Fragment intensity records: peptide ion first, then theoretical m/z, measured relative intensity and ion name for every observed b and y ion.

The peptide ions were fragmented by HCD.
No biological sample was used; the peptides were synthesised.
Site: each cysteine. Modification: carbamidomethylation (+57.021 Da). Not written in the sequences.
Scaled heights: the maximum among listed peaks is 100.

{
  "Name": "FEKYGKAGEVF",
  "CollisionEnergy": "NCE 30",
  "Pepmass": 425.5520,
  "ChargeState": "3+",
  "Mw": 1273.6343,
  "ms2": [[166.086,100,"y1"],[265.155,4,"y2"],[277.118,19,"b2"],[405.213,3,"b3"],[412.719,1,"b7^2"],[441.229,3,"b8^2"],[505.751,11,"b9^2"],[555.285,4,"b10^2"],[568.277,8,"b4"],[625.298,2,"b5"],[707.372,1,"y7"],[753.393,5,"b6"],[824.430,2,"b7"],[1010.494,6,"b9"]]
}

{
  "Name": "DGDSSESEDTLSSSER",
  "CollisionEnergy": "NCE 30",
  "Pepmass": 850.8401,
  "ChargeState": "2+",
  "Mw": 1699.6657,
  "ms2": [[173.056,15,"b2"],[175.119,17,"y1"],[288.083,35,"b3"],[375.115,17,"b4"],[391.194,16,"y3"],[478.226,28,"y4"],[565.258,51,"y5"],[678.221,9,"b7"],[678.342,27,"y6"],[779.389,44,"y7"],[894.416,42,"y8"],[1023.459,36,"y9"],[1110.491,100,"y10"],[1239.534,32,"y11"],[1326.566,33,"y12"],[1413.598,15,"y13"]]
}

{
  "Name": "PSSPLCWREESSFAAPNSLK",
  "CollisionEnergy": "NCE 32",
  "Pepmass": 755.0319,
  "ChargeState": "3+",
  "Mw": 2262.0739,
  "ms2": [[147.113,22,"y1"],[185.092,35,"b2"],[260.197,12,"y2"],[272.124,19,"b3"],[315.184,3,"y6^2"],[347.229,11,"y3"],[369.177,3,"b4"],[461.272,4,"y4"],[558.325,66,"y5"],[629.362,25,"y6"],[700.399,22,"y7"],[718.362,16,"y13^2"],[811.402,11,"y14^2"],[847.467,9,"y8"],[891.417,34,"y15^2"],[934.499,9,"y9"],[947.959,18,"y16^2"],[958.933,4,"b17^2"],[996.486,100,"y17^2"],[1021.531,9,"y10"],[1040.002,59,"y18^2"],[1083.518,73,"y19^2"],[1150.574,3,"y11"]]
}

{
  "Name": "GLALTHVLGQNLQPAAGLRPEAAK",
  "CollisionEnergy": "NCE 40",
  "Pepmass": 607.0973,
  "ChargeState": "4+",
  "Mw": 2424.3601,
  "ms2": [[147.113,43,"y1"],[171.113,64,"b2"],[218.150,12,"y2"],[242.150,43,"b3"],[258.145,5,"y5^2"],[289.187,11,"y3"],[355.234,4,"b4"],[360.877,7,"y11^3"],[418.230,3,"y4"],[421.248,4,"y8^2"],[456.767,12,"y9^2"],[492.285,16,"y10^2"],[515.282,14,"y5"],[540.812,100,"y11^2"],[552.812,6,"b11^2"],[593.341,12,"b6"],[671.383,6,"y6"],[692.409,30,"b7"],[718.404,3,"y14^2"],[805.493,13,"b8"],[821.457,4,"b17^2"],[841.489,21,"y8"],[862.515,7,"b9"],[912.526,34,"y9"],[983.563,30,"y10"],[985.550,4,"y19^2"],[990.573,8,"b10"],[1080.616,63,"y11"],[1104.616,11,"b11"],[1208.675,5,"y12"]]
}

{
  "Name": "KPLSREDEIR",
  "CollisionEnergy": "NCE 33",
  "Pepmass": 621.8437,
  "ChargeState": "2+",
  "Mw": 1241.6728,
  "ms2": [[175.119,34,"y1"],[226.155,7,"b2"],[288.203,100,"y2"],[417.246,32,"y3"],[557.796,14,"y9^2"],[661.315,9,"y5"],[826.442,35,"b7"],[955.484,63,"b8"],[1068.568,15,"b9"]]
}

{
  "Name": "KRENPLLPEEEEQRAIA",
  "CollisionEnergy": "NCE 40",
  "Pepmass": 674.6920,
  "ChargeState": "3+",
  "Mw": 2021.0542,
  "ms2": [[203.139,3,"y2"],[264.648,5,"b4^2"],[285.203,6,"b2"],[313.174,53,"b5^2"],[369.716,42,"b6^2"],[414.246,6,"b3"],[426.259,5,"b7^2"],[430.277,12,"y4"],[528.289,57,"b4"],[558.336,43,"y5"],[586.283,4,"y10^2"],[625.342,17,"b5"],[687.378,29,"y6"],[738.426,56,"b6"],[816.421,33,"y7"],[851.510,45,"b7"],[874.950,4,"b14^2"],[945.464,51,"y8"],[1074.506,35,"y9"],[1171.559,100,"y10"],[1284.643,5,"y11"]]
}

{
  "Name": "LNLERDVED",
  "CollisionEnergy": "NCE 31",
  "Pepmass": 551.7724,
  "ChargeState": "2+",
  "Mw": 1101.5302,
  "ms2": [[134.045,23,"y1"],[228.134,53,"b2"],[263.087,7,"y2"],[341.218,4,"b3"],[362.156,1,"y3"],[371.198,5,"b6^2"],[420.732,1,"b7^2"],[470.261,1,"b4"],[485.254,1,"b8^2"],[626.362,3,"b5"],[633.284,16,"y5"],[741.389,26,"b6"],[762.326,42,"y6"],[840.457,28,"b7"],[875.411,100,"y7"],[969.500,15,"b8"],[989.453,57,"y8"]]
}

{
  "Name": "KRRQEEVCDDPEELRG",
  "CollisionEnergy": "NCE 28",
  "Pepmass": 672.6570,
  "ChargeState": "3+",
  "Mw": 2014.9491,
  "ms2": [[345.224,14,"y3"],[349.706,5,"b5^2"],[414.228,5,"b6^2"],[474.267,4,"y4"],[543.777,3,"b8^2"],[601.291,29,"b9^2"],[658.804,100,"b10^2"],[700.362,56,"y6"],[771.852,4,"b12^2"],[815.389,10,"y7"],[836.373,23,"b13^2"],[866.384,2,"y14^2"]]
}

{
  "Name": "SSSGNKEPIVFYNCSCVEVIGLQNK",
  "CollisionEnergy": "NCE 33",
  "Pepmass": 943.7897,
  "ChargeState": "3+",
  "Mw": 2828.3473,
  "ms2": [[147.113,16,"y1"],[261.156,31,"y2"],[389.214,22,"y3"],[394.183,24,"b8^2"],[502.298,14,"y4"],[559.320,100,"y5"],[561.263,15,"b6"],[672.404,52,"y6"],[690.305,47,"b7"],[771.472,25,"y7"],[787.358,15,"b8"],[792.362,11,"b14^2"],[965.464,9,"y16^2"],[999.511,40,"b10"],[1146.579,26,"b11"],[1159.614,16,"y10"],[1246.646,14,"y11"]]
}

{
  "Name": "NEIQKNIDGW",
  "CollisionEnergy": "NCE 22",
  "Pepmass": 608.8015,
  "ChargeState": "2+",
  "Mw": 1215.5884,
  "ms2": [[205.097,43,"y1"],[244.093,100,"b2"],[262.119,64,"y2"],[357.177,56,"b3"],[377.146,23,"y3"],[430.717,1,"y7^2"],[478.246,8,"b8^2"],[485.235,14,"b4"],[487.259,20,"y8^2"],[490.230,4,"y4"],[506.757,5,"b9^2"],[551.780,2,"y9^2"],[604.273,8,"y5"],[613.330,4,"b5"],[727.373,6,"b6"],[732.367,38,"y6"],[840.457,36,"b7"],[860.426,87,"y7"],[955.484,60,"b8"],[973.510,87,"y8"],[1012.506,31,"b9"],[1102.553,1,"y9"]]
}

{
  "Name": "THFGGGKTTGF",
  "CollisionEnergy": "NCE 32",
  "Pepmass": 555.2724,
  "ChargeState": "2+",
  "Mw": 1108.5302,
  "ms2": [[166.086,8,"y1"],[223.108,5,"y2"],[239.114,100,"b2"],[324.155,4,"y3"],[343.174,1,"b7^2"],[362.685,2,"y8^2"],[386.182,26,"b3"],[393.698,2,"b8^2"],[425.203,1,"y4"],[443.204,2,"b4"],[444.222,2,"b9^2"],[472.733,2,"b10^2"],[500.225,1,"b5"],[504.749,20,"y10^2"],[553.298,3,"y5"],[557.247,2,"b6"],[610.320,3,"y6"],[667.341,7,"y7"],[685.342,4,"b7"],[724.362,31,"y8"],[786.389,2,"b8"],[871.431,55,"y9"],[944.458,1,"b10"]]
}

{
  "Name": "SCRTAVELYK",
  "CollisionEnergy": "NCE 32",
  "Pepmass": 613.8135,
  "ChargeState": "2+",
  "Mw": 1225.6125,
  "ms2": [[147.113,53,"y1"],[248.070,3,"b2"],[288.632,2,"b5^2"],[310.176,51,"y2"],[338.166,4,"b6^2"],[402.687,13,"b7^2"],[404.171,4,"b3"],[423.260,13,"y3"],[459.229,5,"b8^2"],[552.303,6,"y4"],[576.256,6,"b5"],[675.324,15,"b6"],[804.367,100,"b7"],[823.456,3,"y7"],[917.451,91,"b8"],[1080.514,41,"b9"]]
}